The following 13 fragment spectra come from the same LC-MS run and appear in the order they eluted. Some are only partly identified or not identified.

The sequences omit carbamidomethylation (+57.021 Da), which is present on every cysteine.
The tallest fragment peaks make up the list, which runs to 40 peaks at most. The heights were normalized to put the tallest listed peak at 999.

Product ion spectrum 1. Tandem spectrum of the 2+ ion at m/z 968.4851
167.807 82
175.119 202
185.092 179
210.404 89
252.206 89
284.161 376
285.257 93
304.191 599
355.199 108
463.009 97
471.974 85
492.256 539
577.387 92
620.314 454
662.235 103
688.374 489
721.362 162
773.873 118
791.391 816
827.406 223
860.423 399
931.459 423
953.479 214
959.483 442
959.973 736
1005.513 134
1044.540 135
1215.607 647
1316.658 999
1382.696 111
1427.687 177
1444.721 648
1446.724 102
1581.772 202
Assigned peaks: y1+ +R (175.119), y6+ (688.374), y8+ +GD (860.423), y9+ +A (931.459), y10+ +L (1044.540), y12+ +GN (1215.607), y13+ +T (1316.658), y14+ +Q (1444.721), y15+ +H (1581.772), y15++ (791.391), b2+ +[+26.0157]-SA (185.092), b3+ +V (284.161), b4+ +A (355.199), b5+ +H (492.256), b6+ +Q (620.314), b7+ +T (721.362), b10+ +GNL (1005.513), y14-NH3+ (1427.687), precursor-H2O++ (959.483), precursor-NH3++ (959.973)
Proposed peptides:
- [+26.0157]-SAVAHQTGNLAGDSANQLR: highly likely

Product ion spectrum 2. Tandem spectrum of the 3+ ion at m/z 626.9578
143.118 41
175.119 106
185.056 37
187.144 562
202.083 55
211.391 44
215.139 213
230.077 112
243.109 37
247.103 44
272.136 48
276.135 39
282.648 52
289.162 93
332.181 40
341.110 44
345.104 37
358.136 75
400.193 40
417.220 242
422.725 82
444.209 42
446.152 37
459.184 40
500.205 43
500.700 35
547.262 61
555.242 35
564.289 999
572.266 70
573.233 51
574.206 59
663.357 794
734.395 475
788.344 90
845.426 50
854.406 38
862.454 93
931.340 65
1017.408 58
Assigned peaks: y1+ +R (175.119), y2+ +N (289.162), y3+ +Q (417.220), y4+ +F (564.289), y4++ (282.648), y5+ +V (663.357), y5++ (332.181), y6+ +A (734.395), y7+ +Q (862.454), b2+ +TL (215.139), b4+ +N[+0.9840]N (444.209), b5+ +Q (572.266), b7+ +TD (788.344), b9+ +NN[+0.9840] (1017.408), y2-NH3+ (272.136), y3-NH3+ (400.193), y4-NH3+ (547.262), y7-NH3+ (845.426), b5-NH3+ (555.242), a2+ (187.144), internal N[+0.9840]N-CO (202.083), internal N[+0.9840]N (230.077), internal NQ (243.109), internal FQ (276.135), internal DNN[+0.9840] (345.104), internal N[+0.9840]NQ (358.136), internal TDNN[+0.9840] (446.152), internal N[+0.9840]NQT (459.184)
Proposed peptides:
- TLN[+0.9840]NQTDNN[+0.9840]QAVFQNR: less likely
- TLN[+0.9840]NQTDN[+0.9840]NQAVFQNR: less likely
- TLNN[+0.9840]QTDNN[+0.9840]QAVFQNR: less likely
- TLNN[+0.9840]QTDN[+0.9840]NQAVFQNR: less likely

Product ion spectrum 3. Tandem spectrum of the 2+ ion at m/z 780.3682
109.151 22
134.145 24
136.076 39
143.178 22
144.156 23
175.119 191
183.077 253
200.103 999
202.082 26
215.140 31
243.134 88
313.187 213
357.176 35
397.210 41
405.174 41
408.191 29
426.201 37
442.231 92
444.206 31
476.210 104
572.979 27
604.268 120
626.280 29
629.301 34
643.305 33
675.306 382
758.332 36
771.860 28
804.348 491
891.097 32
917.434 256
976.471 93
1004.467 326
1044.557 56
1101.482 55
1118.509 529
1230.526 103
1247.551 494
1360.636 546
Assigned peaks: y1+ +R (175.119), y3+ +S[+27.9949]D (405.174), y4+ +A (476.210), y5+ +Q (604.268), y6+ +A (675.306), y7+ +E (804.348), y8+ +L (917.434), y9+ +S (1004.467), y10+ +N (1118.509), y11+ +E (1247.551), y12+ +L (1360.636), b2+ +AQ (200.103), b3+ +L (313.187), b4+ +E (442.231), b6+ +NS (643.305), y10-NH3+ (1101.482), y11-NH3+ (1230.526), b2-NH3+ (183.077), b6-NH3+ (626.280), precursor-NH3++ (771.860), internal NS (202.082), internal LE-CO (215.140), internal LE (243.134), internal LEN (357.176)
Proposed peptides:
- AQLENSLEAQAS[+27.9949]DR: highly likely

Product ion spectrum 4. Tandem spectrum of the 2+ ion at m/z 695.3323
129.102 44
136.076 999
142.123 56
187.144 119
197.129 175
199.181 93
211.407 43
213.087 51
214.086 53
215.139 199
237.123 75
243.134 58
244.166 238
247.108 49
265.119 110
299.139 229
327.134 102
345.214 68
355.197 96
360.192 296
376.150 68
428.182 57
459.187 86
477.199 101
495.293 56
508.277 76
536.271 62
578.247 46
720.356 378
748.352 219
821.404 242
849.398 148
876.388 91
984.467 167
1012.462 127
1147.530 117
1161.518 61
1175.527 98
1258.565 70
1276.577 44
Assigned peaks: y2+ +PK (244.166), y3+ +T (345.214), y4+ +Y (508.277), y6+ +PD (720.356), y7+ +T[+27.9949] (849.398), y8+ +Y (1012.462), y9+ +Y (1175.527), y10+ +T (1276.577), b2+ +LT (215.139), y1-H2O+ (129.102), y10-H2O+ (1258.565), b2-H2O+ (197.129), b3-H2O+ (360.192), a2+ (187.144), internal PD (213.087), internal TY-CO (237.123), internal TY-H2O (247.108), internal TY (265.119), internal YY-CO (299.139), internal YY (327.134), internal PDY (376.150), internal TYY (428.182), internal PDYT (477.199), immonium Y (136.076)
Proposed peptides:
- LTYYT[+27.9949]PDYTPK: more likely than not

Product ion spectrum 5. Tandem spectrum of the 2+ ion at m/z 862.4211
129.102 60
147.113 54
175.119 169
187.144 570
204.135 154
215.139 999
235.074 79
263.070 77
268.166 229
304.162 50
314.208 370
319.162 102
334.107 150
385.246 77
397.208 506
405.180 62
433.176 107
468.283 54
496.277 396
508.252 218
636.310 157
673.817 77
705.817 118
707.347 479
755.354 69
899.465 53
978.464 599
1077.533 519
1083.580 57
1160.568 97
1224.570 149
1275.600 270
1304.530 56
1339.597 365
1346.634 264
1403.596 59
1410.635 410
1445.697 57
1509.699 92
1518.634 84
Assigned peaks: y1+ +R (175.119), y2+ +E (304.162), y4+ +GF (508.252), y5+ +Q (636.310), y6+ +A (707.347), y9+ +DGV (978.464), y10+ +V (1077.533), y11+ +M[+15.9949] (1224.570), y12+ +N[+0.9840] (1339.597), y13+ +A (1410.635), y13++ (705.817), y14+ +V (1509.699), y14++ (755.354), b2+ +TL (215.139), b3+ +V (314.208), b4+ +A (385.246), y11-CH4SO+ (1160.568), y12-CH4SO+ (1275.600), y13-CH4SO+ (1346.634), y13-CH4SO++ (673.817), y14-CH4SO+ (1445.697), a2+ (187.144), internal N[+0.9840]M[+15.9949]-CO (235.074), internal N[+0.9840]M[+15.9949] (263.070), internal AN[+0.9840]M[+15.9949] (334.107), internal VAN[+0.9840]M[+15.9949] (433.176)
Proposed peptides:
- TLVAN[+0.9840]M[+15.9949]VDGVAQGFER: almost certain

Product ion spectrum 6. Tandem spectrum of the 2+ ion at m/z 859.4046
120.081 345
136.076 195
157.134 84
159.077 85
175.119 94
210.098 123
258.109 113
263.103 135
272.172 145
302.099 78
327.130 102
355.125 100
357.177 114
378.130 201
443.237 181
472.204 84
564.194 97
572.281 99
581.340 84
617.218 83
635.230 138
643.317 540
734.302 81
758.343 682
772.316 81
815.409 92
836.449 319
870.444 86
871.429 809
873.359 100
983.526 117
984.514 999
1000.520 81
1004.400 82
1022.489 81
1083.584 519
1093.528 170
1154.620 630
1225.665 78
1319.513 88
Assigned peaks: y1+ +R (175.119), y2+ +P (272.172), y4+ +GN (443.237), y5+ +E (572.281), y6+ +A (643.317), y7+ +N[+0.9840] (758.343), y8+ +I (871.429), y9+ +I (984.514), y10+ +V (1083.584), y11+ +A (1154.620), y12+ +A (1225.665), b2+ +FD (263.103), b3+ +D (378.130), b5+ +N[+0.9840]A (564.194), b6+ +A (635.230), b7+ +V (734.302), b6-H2O+ (617.218), internal N[+0.9840]AA (258.109), internal DN[+0.9840]A (302.099), internal N[+0.9840]AAV (357.177), immonium F (120.081)
Proposed peptides:
- FDDN[+0.9840]AAVIIN[+0.9840]AEGNPR: almost certain

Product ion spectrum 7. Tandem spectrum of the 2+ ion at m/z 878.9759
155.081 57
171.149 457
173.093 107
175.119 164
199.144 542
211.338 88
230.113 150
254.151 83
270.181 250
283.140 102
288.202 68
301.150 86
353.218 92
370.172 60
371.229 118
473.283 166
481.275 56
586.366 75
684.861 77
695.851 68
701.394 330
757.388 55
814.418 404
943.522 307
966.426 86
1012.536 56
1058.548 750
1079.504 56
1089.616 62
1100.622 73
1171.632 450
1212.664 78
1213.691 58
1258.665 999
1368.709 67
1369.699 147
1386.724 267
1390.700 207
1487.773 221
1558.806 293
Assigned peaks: y1+ +R (175.119), y2+ +I (288.202), y4+ +NA (473.283), y5+ +I (586.366), y6+ +S[+27.9949] (701.394), y8+ +EL (943.522), y9+ +D (1058.548), y10+ +L (1171.632), y11+ +S (1258.665), y12+ +Q (1386.724), y13+ +T (1487.773), y14+ +A (1558.806), b2+ +VV (199.144), b3+ +A (270.181), b4+ +T (371.229), y12-H2O+ (1368.709), y12-NH3+ (1369.699), y12-H2O++ (684.861), b4-H2O+ (353.218), b5-H2O+ (481.275), a2+ (171.149), internal AT-H2O (155.081), internal AT (173.093), internal TQ (230.113), internal ATQ-H2O (283.140), internal ATQ (301.150)
Proposed peptides:
- VVATQSLDELS[+27.9949]INAIR: highly likely

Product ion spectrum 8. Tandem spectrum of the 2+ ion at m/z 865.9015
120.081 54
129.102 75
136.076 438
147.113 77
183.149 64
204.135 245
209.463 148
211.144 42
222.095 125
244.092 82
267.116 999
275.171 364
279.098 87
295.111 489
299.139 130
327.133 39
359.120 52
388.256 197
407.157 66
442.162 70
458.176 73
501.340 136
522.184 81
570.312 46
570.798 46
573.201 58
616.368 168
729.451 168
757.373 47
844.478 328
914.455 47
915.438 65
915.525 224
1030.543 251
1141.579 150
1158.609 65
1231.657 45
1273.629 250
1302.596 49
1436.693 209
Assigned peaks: y1+ +K (147.113), y2+ +G (204.135), y3+ +A (275.171), y4+ +L (388.256), y5+ +L (501.340), y6+ +D (616.368), y7+ +L (729.451), y8+ +N[+0.9840] (844.478), y10+ +DA (1030.543), y11+ +Q (1158.609), y12+ +D (1273.629), y13+ +Y (1436.693), b2+ +MY (295.111), b3+ +Y (458.176), b4+ +D (573.201), y1-H2O+ (129.102), y11-NH3+ (1141.579), y11-H2O++ (570.798), a2+ (267.116), internal DQ (244.092), internal YD (279.098), internal YY-CO (299.139), internal YY (327.133), internal DQD (359.120), internal YDQ (407.157), internal YYD (442.162), internal YDQD (522.184), immonium Y (136.076)
Proposed peptides:
- MYYDQDAN[+0.9840]LDLLAGK: almost certain

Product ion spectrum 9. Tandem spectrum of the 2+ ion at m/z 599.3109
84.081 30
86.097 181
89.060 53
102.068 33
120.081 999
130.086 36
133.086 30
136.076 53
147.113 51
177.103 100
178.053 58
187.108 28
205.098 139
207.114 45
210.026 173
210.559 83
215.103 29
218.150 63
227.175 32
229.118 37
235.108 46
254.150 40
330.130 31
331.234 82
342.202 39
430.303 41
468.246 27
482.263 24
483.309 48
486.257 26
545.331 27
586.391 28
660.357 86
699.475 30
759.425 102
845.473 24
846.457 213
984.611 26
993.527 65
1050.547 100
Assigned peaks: y1+ +K (147.113), y2+ +A (218.150), y3+ +L (331.234), y4+ +V (430.303), y5+ +N[+0.9840] (545.331), y6+ +D (660.357), y7+ +V (759.425), y8+ +S (846.457), y9+ +F (993.527), y10+ +G (1050.547), b2+ +FG (205.098), y1-NH3+ (130.086), a2+ (177.103), internal SV (187.108), internal FS-CO (207.114), internal VD (215.103), internal FS (235.108), internal VDN[+0.9840] (330.130), immonium K-NH3 (84.081), immonium L/I (86.097), immonium F (120.081)
Proposed peptides:
- FGFSVDN[+0.9840]VLAK: almost certain

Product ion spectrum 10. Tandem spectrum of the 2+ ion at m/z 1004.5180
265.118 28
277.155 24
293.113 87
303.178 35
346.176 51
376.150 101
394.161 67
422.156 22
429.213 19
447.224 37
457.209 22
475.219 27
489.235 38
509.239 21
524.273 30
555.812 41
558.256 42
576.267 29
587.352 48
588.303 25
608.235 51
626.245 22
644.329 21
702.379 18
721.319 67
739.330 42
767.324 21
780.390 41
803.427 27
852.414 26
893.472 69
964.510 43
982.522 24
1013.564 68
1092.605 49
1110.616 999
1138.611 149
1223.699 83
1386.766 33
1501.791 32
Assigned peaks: y5+ (587.352), y6+ +D (702.379), y7+ +T (803.427), y9+ +PL (1013.564), y10+ +P (1110.616), y10++ (555.812), y11+ +L (1223.699), y12+ +Y (1386.766), y13+ +S[+27.9949] (1501.791), b2+ +YE (293.113), b3+ +T (394.161), y10-H2O+ (1092.605), b3-H2O+ (376.150), b4-H2O+ (489.235), b6-H2O+ (767.324), a2+ (265.118), internal YL (277.155), internal PPLTD (524.273)
Proposed peptides:
- YETLS[+27.9949]YLPPLTDQQIAK: highly likely

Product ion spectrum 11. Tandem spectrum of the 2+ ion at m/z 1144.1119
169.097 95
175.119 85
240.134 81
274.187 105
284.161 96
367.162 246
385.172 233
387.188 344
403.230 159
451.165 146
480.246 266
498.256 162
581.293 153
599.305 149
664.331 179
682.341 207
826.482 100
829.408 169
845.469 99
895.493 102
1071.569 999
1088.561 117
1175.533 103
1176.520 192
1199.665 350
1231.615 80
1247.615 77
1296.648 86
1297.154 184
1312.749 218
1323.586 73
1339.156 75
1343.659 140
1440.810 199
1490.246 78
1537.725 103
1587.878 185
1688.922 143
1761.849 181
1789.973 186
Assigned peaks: y1+ +R (175.119), y2+ +V (274.187), y3+ +E (403.230), y7+ (845.469), y9+ +PE (1071.569), y10+ +K (1199.665), y11+ +L (1312.749), y12+ +Q (1440.810), y13+ +F (1587.878), y14+ +T (1688.922), y15+ +T (1789.973), y15++ (895.493), b4+ (385.172), b5+ +I (498.256), b6+ +T (599.305), b10+ (1088.561), b4-H2O+ (367.162), b5-H2O+ (480.246), b6-H2O+ (581.293), b7-H2O+ (682.341), b8-H2O+ (829.408)
Proposed peptides:
- [+26.0157]-AGETITTFQLKPETILDEVR: more likely than not

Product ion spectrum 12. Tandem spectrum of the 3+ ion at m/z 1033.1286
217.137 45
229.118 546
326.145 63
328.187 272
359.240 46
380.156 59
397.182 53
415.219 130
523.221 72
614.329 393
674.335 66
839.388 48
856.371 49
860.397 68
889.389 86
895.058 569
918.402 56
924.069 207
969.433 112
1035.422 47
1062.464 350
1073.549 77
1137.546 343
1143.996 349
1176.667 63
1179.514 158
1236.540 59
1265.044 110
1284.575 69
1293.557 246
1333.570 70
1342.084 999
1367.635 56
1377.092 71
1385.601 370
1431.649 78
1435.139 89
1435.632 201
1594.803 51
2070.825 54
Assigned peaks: y4+ (614.329), y6+ +MD (860.397), y13++ (839.388), y15++ +EM (969.433), y17++ +GE (1062.464), y18++ +Y (1143.996), y19++ +A (1179.514), y20++ +N (1236.540), y21++ +G (1265.044), y22++ +G (1293.557), y23++ +P (1342.084), y24++ +S (1385.601), y24+++ (924.069), y25++ +V (1435.139), b2+ +DI (229.118), b3+ +V (328.187), b4+ +S (415.219), y23-NH3++ (1333.570), y24-NH3++ (1377.092), internal PGGN (326.145), internal PGGNA (397.182), y25++ isotope (1435.632)
Proposed peptides:
- DIVSPGGNAYGEEMTATCLRDMDYYLR: almost certain

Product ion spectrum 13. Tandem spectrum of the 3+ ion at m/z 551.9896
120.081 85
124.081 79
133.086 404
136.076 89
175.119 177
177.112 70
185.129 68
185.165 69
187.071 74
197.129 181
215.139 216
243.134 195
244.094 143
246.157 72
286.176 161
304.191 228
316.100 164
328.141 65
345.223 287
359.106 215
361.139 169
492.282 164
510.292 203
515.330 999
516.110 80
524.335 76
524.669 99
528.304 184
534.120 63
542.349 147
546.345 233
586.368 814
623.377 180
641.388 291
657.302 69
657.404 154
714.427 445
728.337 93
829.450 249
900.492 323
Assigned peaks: y1+ +R (175.119), y2+ +A (246.157), y3+ +V (345.223), y5+ +GL (515.330), y6+ +A (586.368), y7+ +A (657.404), y8+ +G (714.427), y9+ +N[+0.9840] (829.450), y10+ +A (900.492), b2+ +EL (243.134), b5+ +ITA (528.304), b6+ +L (641.388), b5-H2O+ (510.292), b6-H2O+ (623.377), a2+ (215.139), internal AL (185.129), internal AN[+0.9840] (187.071), internal AN[+0.9840]G (244.094), internal ITA (286.176)
Proposed peptides:
- ELITALIAN[+0.9840]GAAGLVAR: highly likely

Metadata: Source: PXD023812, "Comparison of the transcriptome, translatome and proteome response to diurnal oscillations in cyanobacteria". The material is from Synechocystis sp. PCC 6803 substr. GT-I. Sample conditions: strain: PCC 6803 substrain GT-I; material: cells; medium: BG-11; setting: turbidostat photobioreactor, artificial day-night light regime, 7% CO2. The protease here was trypsin. The mass spectrometer used was Q Exactive HF, with HCD as the fragmentation method.